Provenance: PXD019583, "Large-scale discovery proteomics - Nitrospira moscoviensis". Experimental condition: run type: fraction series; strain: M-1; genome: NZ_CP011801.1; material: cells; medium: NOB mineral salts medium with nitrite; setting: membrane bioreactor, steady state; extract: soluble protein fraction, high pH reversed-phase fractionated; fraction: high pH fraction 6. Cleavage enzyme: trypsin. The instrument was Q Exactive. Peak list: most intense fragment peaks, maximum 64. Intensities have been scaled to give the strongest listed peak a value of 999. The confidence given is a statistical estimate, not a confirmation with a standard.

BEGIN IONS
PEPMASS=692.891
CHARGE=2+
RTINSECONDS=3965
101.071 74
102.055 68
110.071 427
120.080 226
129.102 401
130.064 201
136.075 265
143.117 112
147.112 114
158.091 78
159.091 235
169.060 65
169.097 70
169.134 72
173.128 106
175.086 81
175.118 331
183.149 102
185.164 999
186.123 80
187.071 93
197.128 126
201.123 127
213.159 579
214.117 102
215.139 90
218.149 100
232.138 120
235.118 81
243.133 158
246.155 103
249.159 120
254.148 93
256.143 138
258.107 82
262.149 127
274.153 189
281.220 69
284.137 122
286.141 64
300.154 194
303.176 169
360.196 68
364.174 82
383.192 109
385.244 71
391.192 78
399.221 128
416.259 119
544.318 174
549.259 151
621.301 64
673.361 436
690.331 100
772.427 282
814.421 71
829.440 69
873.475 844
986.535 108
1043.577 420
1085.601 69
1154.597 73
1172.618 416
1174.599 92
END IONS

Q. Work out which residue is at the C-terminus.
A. It is arginine (R).

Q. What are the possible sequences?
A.
#1 VLEGITVEQLAGR (secure)

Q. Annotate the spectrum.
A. 101.071 [Q immonium]; 102.055 [E immonium]; 158.091 [y1-NH3]; 169.060 [int EG-H2O]; 173.128 [int TV-CO]; 175.118 [y1]; 185.164 [a2]; 187.071 [int EG]; 197.128 [int IT-H2O]; 201.123 [int TV]; 213.159 [b2]; 215.139 [int IT]; 232.138 [y2]; 243.133 [int LE]; 258.107 [int EQ]; 300.154 [int LEG]; 303.176 [y3]; 399.221 [b4]; 416.259 [y4]; 544.318 [y5]; 673.361 [y6]; 772.427 [y7]; 873.475 [y8]; 1043.577 [y10]; 1172.618 [y11]

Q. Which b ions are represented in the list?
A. b2 and b4.

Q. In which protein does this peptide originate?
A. Putative HTH-type transcriptional regulator, rrf2 family (NITMOv2_0333, A0A0K2G719), residues 123 to 135.

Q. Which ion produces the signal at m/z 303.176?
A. The ion observed at m/z 303.176 is y3. It represents the last 3 residues (AGR), charge 1+.